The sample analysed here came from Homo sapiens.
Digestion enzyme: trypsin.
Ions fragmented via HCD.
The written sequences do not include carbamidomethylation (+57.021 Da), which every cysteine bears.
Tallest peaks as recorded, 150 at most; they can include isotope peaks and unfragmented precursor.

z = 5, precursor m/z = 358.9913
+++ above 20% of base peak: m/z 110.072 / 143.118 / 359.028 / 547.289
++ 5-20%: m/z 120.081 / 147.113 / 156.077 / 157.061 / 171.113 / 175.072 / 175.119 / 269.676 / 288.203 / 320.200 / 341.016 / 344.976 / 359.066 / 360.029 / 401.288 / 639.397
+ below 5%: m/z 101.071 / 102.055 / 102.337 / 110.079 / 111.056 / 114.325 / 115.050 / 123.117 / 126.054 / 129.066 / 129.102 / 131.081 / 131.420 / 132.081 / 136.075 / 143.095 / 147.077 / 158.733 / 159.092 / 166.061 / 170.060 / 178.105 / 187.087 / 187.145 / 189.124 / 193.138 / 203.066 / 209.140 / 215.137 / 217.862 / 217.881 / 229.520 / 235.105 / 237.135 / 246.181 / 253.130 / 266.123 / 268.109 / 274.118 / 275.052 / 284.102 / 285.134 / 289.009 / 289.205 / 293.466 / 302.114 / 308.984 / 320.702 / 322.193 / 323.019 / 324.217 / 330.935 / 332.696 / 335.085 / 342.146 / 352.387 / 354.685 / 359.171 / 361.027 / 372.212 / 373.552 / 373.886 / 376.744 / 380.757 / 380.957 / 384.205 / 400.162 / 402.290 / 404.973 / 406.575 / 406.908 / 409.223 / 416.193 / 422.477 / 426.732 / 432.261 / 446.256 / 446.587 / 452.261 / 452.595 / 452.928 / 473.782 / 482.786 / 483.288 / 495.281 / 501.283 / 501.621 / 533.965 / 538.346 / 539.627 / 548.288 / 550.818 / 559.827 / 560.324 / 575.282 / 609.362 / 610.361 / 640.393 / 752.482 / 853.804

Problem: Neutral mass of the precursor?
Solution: Neutral mass = 5 × (m/z − 1.00728) = 1789.920 Da.

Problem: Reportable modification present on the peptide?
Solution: No modifications to list.

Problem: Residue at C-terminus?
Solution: R, arginine.

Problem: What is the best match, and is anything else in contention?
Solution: SSDFHVHQTITHLLR [confident, 99%]

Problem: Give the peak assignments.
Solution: 101.071 -> immonium Q; 110.072 -> immonium H; 120.081 -> immonium F; 147.077 -> a2; 157.061 -> b2-H2O; 175.072 -> b2; 175.119 -> y1; 269.676 -> y4²⁺; 288.203 -> y2; 289.205 -> y2 13C; 320.200 -> y5²⁺; 320.702 -> y5²⁺ 13C; 373.552 -> y9³⁺; 373.886 -> y9³⁺ 13C; 376.744 -> y6²⁺; 384.205 -> int FHV; 400.162 -> int DFH; 401.288 -> y3; 402.290 -> y3 13C; 406.575 -> y10³⁺; 406.908 -> y10³⁺ 13C; 452.261 -> y11³⁺; 452.595 -> y11³⁺ 13C; 452.928 -> y11³⁺ 13C2; 482.786 -> y8-NH3²⁺; 483.288 -> y8-NH3²⁺ 13C; 501.283 -> y12³⁺; 501.621 -> y12³⁺ 13C; 538.346 -> y4; 539.627 -> y13³⁺; 550.818 -> y9-H2O²⁺; 559.827 -> y9²⁺; 560.324 -> y9²⁺ 13C; 609.362 -> y10²⁺; 639.397 -> y5; 752.482 -> y6

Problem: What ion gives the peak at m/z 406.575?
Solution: It is y10³⁺ at m/z 406.575: the last 10 residues (VHQTITHLLR), charge 3+.

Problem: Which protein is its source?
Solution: Polyunsaturated fatty acid 5-lipoxygenase (ALOX5, P09917), residues 357 to 371.

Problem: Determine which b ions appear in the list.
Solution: b2.

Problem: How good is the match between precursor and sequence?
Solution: The mass error is -1.3 ppm, as the calculated m/z is 358.9917.